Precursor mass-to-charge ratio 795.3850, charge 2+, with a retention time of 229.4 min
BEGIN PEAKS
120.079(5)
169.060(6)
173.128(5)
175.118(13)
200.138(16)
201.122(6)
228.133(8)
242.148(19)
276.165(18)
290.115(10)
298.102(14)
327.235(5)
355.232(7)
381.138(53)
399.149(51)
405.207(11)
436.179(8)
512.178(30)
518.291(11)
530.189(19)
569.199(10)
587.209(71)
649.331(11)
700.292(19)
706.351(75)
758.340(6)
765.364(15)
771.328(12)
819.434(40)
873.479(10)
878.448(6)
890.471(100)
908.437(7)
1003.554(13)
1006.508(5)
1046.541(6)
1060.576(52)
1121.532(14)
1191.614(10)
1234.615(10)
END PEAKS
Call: AN[-17.0265]ETMGIALGMIETR (prob. 70%)
Neutral mass: 1588.755 Da
Labelled peaks:
169.060: b2
175.118: y1
242.148: internal-GIA
276.165: y2
290.115: internal-TMG
298.102: b3
355.232: internal-GIAL
381.138: b4-H2O
399.149: b4
405.207: y3
512.178: b5-H2O
518.291: y4
530.189: b5
569.199: b6-H2O
587.209: b6
649.331: y5
700.292: b7
706.351: y6
771.328: b8
819.434: y7
890.471: y8
1003.554: y9
1060.576: y10
1191.614: y11

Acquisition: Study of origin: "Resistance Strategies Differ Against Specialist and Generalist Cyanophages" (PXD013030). Experimental condition: organism: Synechococcus; treatment: cyanophage infection. For digestion, trypsin was used. The spectra come from Q Exactive, and fragmentation was by HCD.